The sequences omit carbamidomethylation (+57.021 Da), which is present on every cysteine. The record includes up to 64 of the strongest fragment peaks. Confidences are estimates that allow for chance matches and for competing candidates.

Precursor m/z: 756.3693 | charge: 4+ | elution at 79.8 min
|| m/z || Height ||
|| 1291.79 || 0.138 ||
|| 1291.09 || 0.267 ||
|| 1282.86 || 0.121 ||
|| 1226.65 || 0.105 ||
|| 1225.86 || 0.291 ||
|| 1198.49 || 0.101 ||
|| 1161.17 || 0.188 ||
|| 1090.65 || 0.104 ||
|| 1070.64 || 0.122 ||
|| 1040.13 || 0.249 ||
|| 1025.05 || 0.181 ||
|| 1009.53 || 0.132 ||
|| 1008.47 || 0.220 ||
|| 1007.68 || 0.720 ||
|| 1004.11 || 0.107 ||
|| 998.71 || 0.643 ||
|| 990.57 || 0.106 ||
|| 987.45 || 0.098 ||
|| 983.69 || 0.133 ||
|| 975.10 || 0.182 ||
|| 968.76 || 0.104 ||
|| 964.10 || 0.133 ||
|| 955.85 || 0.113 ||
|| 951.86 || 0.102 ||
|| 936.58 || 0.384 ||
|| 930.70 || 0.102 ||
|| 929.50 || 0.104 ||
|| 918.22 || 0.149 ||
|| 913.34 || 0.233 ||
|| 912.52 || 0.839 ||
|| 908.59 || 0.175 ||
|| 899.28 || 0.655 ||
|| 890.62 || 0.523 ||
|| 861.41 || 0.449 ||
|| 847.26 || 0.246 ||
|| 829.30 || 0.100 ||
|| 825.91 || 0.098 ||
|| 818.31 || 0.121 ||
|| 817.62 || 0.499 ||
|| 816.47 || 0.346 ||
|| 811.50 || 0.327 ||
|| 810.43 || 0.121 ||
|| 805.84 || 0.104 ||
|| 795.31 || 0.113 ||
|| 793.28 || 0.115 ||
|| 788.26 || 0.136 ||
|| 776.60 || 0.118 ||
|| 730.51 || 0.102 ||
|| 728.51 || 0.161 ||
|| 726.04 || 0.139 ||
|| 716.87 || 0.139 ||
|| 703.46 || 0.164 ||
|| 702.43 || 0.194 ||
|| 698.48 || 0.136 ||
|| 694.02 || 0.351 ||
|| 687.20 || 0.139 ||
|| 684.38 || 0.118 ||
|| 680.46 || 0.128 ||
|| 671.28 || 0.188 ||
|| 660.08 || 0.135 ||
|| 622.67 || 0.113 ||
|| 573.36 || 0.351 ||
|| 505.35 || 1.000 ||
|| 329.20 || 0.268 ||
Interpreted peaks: 329.20 [y3]; 573.36 [y5]; 702.43 [y6]; 912.52 [y8]; 505.35 [y9(2+)]; 1040.13 [y19(2+)]; 694.02 [y19(3+)]; 936.58 [y26(3+)]; 816.47 [b8]; 964.10 [b18(2+)]; 1007.68 [b19(2+)]; 1225.86 [b23(2+)]; 817.62 [b23(3+)]; 1291.09 [b24(2+)]; 861.41 [b24(3+)]; 684.38 [y6-H2O]; 998.71 [b19-H2O(2+)]; 913.34 [y8 13C]
Proposed sequence: (fo)-GMADQDGLKPTIDKPSEDSPPLEMLGPR
Certainty: medium, 65%
Precursor neutral mass: 3021.448 Da

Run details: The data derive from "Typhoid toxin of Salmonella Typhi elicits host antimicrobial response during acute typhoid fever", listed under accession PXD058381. Organism: Homo sapiens. Sample conditions: material: blood plasma, immunodepleted of 14 abundant proteins. Proteins were cut into peptides with trypsin. Mass spectrometer LTQ Orbitrap Elite, fragmentation CID. Fragments were measured at unit resolution, so match them within 0.5 m/z.